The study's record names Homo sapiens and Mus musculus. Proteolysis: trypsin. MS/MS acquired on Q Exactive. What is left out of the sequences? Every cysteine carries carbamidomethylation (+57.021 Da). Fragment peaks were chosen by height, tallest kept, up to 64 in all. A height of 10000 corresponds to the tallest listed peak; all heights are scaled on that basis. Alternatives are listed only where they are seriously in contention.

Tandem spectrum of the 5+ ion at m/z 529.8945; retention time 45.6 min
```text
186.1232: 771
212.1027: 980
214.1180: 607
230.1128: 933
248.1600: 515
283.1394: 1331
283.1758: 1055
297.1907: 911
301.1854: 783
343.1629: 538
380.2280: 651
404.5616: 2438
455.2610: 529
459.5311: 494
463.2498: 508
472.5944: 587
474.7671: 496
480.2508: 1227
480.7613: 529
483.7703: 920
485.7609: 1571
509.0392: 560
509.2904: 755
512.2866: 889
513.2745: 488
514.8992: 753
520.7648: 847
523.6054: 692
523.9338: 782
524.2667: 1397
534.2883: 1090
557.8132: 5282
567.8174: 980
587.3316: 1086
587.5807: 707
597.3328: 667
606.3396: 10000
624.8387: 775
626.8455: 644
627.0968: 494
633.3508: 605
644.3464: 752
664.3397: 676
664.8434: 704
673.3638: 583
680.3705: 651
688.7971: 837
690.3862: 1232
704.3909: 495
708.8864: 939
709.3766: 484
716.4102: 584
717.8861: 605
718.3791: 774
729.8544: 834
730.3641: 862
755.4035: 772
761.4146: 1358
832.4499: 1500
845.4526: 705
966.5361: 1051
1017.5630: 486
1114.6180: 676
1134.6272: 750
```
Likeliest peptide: AASAPAKGTPGKGATPAPPGKAGAVASQTK
Certainty: 0.90
Modified residues: none
Chemical formula: C114H193N35O37
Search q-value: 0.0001
From protein: Treacle protein (TCOF1, Q13428)
Measured neutral mass: 2644.436 Da
Explained peaks: 186.1232 [KG internal]; 212.1027 [b(3)-H2O]; 230.1128 [b(3)]; 248.1600 [y(2)]; 283.1394 [b(4)-H2O]; 283.1758 [PGK internal]; 297.1907 [PAK internal]; 380.2280 [PPGK internal]; 404.5616 [y(13)^3]; 455.2610 [PAKGT internal]; 463.2498 [y(4)]; 509.2904 [y(11)^2]; 534.2883 [y(5)]; 557.8132 [y(12)^2]; 597.3328 [b(7)]; 606.3396 [y(13)^2]; 624.8387 [b(15)-H2O^2]; 633.3508 [y(6)]; 673.3638 [b(16)-H2O^2]; 690.3862 [y(15)^2]; 704.3909 [y(7)]; 708.8864 [b(17)-H2O^2]; 709.3766 [b(17)-NH3^2]; 717.8861 [b(17)^2]; 755.4035 [b(9)]; 761.4146 [y(8)]; 832.4499 [y(9)]; 1017.5630 [y(11)]; 1114.6180 [y(12)]